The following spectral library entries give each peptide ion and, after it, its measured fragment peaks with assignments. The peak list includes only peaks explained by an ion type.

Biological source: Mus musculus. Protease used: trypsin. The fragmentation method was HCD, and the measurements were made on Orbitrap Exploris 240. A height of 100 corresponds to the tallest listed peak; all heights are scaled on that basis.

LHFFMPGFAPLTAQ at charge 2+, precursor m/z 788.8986
201.087 26 y2-NH3
218.114 68 y2
251.151 71 b2
294.182 83 internal PLT-H2O
312.193 42 internal PLT
319.161 31 y3
398.219 85 b3
511.295 29 y5-H2O
529.300 79 y5
545.297 60 b4
600.340 33 y6
676.328 97 b5
977.460 45 b8
1048.520 100 b9
Match confidence: secure